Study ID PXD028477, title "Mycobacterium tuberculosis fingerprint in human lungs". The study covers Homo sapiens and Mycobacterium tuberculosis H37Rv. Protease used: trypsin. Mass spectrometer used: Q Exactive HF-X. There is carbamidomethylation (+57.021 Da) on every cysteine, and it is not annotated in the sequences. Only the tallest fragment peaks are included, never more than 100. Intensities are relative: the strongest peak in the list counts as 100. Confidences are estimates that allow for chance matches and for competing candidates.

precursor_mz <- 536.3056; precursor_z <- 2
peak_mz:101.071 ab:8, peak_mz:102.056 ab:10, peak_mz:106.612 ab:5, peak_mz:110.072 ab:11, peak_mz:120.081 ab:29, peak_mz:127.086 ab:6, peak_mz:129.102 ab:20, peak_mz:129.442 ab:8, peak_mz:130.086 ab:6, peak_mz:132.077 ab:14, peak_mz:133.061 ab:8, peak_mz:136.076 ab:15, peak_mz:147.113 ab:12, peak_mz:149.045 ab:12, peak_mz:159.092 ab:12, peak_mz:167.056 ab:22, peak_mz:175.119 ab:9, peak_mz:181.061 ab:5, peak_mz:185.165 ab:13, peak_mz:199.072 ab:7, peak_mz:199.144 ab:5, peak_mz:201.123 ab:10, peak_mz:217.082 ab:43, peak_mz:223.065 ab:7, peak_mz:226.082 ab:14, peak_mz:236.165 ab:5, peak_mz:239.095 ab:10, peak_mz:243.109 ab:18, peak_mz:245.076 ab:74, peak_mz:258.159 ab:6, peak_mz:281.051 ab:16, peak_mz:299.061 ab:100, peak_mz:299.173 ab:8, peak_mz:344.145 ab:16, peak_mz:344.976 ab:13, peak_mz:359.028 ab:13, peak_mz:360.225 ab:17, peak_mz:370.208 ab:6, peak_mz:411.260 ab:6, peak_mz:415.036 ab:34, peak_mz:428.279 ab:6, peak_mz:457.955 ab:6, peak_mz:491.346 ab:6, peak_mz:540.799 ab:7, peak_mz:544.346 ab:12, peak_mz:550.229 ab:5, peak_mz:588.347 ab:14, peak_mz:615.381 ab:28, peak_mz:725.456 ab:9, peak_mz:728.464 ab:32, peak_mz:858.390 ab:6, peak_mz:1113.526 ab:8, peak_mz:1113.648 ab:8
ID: DEVLAAINVK, confident, 99%
Precursor mass error: -0.5 ppm
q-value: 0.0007
Protein match: Putative thiosulfate sulfurtransferase (cysA1, P9WHF9)
Position in protein: 149-158
Measured neutral mass: 1070.597 Da
Stretches of unproven order: D1-E2, A6-I7, N8-V9
Annotation:
mz,ion
102.056,imm E
129.102,y1-H2O
130.086,y1-NH3
147.113,y1
217.082,a2
245.076,b2
299.173,internal AIN
344.145,b3
360.225,y3
370.208,internal AAIN
544.346,y5
615.381,y6
728.464,y7